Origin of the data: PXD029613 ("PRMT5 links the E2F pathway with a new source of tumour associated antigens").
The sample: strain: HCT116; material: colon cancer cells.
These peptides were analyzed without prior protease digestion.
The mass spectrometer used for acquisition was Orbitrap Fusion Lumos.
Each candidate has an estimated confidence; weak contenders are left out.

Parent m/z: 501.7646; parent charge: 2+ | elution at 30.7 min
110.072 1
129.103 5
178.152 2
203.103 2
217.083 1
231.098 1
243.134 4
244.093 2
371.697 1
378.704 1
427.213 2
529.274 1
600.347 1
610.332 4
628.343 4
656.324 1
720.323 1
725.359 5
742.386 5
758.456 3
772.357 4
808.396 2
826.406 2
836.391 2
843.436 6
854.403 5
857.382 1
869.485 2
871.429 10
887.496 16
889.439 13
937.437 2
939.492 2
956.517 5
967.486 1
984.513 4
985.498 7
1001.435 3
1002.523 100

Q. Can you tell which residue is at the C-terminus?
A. Leucine or isoleucine, symbol L/I.

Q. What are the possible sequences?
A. DERKVNEL
Reliability: near certain

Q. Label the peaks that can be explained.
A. {"a2": 217.083, "y2-H2O": 243.134, "b6++": 371.697, "b7-H2O++": 427.213, "b4": 529.274, "a5": 600.347, "b5-H2O": 610.332, "b5": 628.343, "b6-NH3": 725.359, "b6": 742.386, "y6": 758.456, "a7": 843.436, "b7-NH3": 854.403, "y7-H2O": 869.485, "b7": 871.429, "y7": 887.496, "precursor": 1002.523}

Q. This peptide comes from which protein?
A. Nesprin-2 (SYNE2, Q8WXH0), residues 2432 to 2439.

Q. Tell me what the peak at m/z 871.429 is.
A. That's b7 at m/z 871.429, in other words the first 7 residues (DERKVNE), charge 1+.

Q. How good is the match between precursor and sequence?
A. Compared with the calculated m/z (501.7644), the error amounts to +0.5 ppm.

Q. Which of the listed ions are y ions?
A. y6 and y7.